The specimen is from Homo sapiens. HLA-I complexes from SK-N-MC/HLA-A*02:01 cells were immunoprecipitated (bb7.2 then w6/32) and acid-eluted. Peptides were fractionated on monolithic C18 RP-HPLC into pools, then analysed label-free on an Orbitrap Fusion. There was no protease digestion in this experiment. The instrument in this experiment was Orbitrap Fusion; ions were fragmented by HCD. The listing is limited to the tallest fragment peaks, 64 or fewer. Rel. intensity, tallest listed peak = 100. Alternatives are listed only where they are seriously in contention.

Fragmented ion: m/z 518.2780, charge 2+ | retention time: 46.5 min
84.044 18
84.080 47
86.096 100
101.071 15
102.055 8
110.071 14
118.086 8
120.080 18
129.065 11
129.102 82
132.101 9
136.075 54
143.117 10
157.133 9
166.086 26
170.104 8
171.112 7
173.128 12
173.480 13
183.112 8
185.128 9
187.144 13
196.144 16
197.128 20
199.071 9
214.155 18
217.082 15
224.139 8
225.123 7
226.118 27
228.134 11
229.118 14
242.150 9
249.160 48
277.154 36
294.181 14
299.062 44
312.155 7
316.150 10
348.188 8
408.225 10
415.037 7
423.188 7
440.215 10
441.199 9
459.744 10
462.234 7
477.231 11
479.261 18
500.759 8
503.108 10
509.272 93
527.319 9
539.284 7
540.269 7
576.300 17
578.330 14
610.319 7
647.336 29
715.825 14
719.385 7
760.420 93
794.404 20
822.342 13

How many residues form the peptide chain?
Length: 9 residues.

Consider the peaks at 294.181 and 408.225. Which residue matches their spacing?
Here the gap is 114.044, a match for asparagine (N) with its residue mass of 114.043.

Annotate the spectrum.
84.04: imm(E-H2O), 84.08: imm(K-NH3), 86.10: imm(L/I), 101.07: a1, 102.06: imm(E), 120.08: imm(F), 166.09: y1, 214.16: a2, 224.14: b2-H2O, 225.12: b2-NH3, 242.15: b2, 277.15: y2-NH3, 294.18: y2, 312.16: b3-NH3, 316.15: int SEV, 408.23: y3, 440.22: b4-H2O, 441.20: b4-NH3, 462.23: y4-NH3, 479.26: y4, 509.27: parent-H2O^2, 539.28: b5-H2O, 540.27: b5-NH3, 578.33: y5, 610.32: b6-H2O, 794.40: y7

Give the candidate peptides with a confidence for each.
QLSEVANKF (99%)

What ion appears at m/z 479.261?
Ion y4 is the peak at m/z 479.261: the last 4 residues (ANKF), charge 1+.

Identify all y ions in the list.
y1, y2, y3, y4, y5 and y7.

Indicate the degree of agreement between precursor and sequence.
Theory gives m/z 518.2771; the error is then +1.7 ppm.

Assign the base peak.
m/z 86.096 = imm(L/I); the immonium ion of leucine or isoleucine.